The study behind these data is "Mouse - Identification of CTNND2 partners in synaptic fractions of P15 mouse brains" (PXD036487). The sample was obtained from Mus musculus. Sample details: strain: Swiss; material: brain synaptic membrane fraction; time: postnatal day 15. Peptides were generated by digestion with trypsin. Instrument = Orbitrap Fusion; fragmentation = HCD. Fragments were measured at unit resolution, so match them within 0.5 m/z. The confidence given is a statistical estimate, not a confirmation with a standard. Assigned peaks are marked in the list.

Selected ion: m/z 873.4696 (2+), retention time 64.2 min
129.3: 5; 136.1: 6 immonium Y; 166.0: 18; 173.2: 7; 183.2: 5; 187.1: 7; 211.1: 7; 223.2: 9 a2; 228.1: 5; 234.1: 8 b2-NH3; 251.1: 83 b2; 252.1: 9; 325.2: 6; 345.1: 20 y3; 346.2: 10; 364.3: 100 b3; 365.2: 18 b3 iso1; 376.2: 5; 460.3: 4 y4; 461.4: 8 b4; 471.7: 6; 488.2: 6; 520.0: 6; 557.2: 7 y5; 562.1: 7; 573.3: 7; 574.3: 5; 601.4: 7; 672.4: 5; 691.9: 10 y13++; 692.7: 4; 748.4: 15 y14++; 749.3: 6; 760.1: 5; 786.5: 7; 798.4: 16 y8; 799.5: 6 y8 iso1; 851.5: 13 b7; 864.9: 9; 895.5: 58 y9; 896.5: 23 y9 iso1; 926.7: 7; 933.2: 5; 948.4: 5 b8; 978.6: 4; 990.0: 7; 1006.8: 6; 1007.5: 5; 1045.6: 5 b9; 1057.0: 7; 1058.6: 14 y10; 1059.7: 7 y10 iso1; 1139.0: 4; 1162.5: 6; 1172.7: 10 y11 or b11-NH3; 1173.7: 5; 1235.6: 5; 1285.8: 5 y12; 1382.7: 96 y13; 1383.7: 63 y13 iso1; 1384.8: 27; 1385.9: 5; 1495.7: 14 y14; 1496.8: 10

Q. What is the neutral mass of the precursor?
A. The expression (m/z − 1.00728) × 2 evaluates to 1744.925 Da.

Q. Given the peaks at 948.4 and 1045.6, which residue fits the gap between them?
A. It works out to 97.2, which fits proline (P) (residue mass 97.1).

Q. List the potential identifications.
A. IHLPLNYPPGSPDLGR (confidence 0.99)

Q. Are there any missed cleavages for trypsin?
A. There are none.

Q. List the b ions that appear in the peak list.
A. b2, b3, b4, b7, b8 and b9.

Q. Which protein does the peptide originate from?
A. Protocadherin 1 (Pcdh1, F7BJK1), residues 791 to 806.

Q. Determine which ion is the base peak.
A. m/z 364.3 is identified as b3, representing the first 3 residues (IHL), charge 1+.